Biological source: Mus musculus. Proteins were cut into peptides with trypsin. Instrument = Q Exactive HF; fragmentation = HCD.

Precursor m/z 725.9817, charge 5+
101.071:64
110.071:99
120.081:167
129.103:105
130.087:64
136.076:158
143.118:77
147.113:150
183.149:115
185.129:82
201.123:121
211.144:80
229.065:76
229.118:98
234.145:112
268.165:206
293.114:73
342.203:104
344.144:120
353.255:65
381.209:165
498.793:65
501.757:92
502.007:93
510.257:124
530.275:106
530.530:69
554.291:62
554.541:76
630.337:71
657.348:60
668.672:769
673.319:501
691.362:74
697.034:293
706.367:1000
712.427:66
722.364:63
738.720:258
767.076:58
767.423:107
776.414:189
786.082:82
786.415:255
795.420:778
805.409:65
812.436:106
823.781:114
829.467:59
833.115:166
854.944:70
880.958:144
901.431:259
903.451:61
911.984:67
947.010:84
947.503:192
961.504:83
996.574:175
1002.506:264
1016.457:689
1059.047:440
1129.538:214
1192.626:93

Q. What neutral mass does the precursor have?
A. Taking the proton mass 1.00728 off the m/z and then multiplying by 5 gives 3624.872 Da.

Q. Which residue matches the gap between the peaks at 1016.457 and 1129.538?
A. For a gap of 113.081, the match is leucine or isoleucine (L/I), with residue mass 113.084.

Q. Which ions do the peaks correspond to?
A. 706.367 b20(3+); 795.420 b23(3+); 668.672 b19(3+); 1016.457 y8; 673.319 y5; 1059.047 b20(2+); 1002.506 b19(2+); 901.431 y7; 738.720 b21(3+); 1129.538 y9; 268.165 int(PLG); 947.503 b27(3+); 776.414 b22(3+); 120.081 immonium F; 833.115 b24(3+); 381.209 y3; 136.076 immonium Y; 147.113 y1; 880.958 b17(2+); 510.257 y4; 201.123 int(DL-CO); 344.144 int(LDD); 183.149 int(LP-CO); 234.145 y2; 812.436 b16(2+); 129.103 y1-H2O; 342.203 int(LLD); 110.071 immonium H; 229.118 int(DL); 1192.626 b23(2+); 211.144 int(LP); 293.114 int(YE); 630.337 b18(3+); 130.087 y1-NH3; 101.071 immonium Q; 657.348 b12(2+)

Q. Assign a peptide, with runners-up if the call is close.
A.
#1 VSGARMHAAYIRPGGVHQDLPLGLLDDIYEFSK: near certain, 99%